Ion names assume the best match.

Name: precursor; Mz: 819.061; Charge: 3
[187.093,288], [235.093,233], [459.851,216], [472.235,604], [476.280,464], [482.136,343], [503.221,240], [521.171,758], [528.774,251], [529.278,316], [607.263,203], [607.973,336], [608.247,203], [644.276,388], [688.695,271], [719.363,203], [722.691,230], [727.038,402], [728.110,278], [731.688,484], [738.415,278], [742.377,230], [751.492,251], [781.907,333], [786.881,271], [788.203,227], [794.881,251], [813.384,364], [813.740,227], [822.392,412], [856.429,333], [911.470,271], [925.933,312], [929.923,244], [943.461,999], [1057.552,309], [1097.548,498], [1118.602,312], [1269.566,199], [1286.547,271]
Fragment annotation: y4 476.280 | y6 742.377 | y7 856.429 | y8 943.461 | y8++ 472.235 | y9++ 528.774 | y13++ 781.907 | y15++ 911.470 | b4 521.171 | b10 1286.547 | b15++ 925.933 | a2 235.093 | parent-NH3+++ 813.384 | MEEI internal 503.221 | y9++ M+1 529.278
Match: MMEEIMKYETLISNHESTIR
How sure: 99%
Molecular formula: C104H171N27O35S3
Intensity explained: 45%
Cleavages seen: 10 of 19
Precursor neutral mass: 2454.161 Da

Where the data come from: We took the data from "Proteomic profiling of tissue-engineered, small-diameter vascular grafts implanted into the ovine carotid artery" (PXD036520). The sample was taken from Ovis aries. The proteins had been digested by trypsin. The spectra were recorded on timsTOF Pro.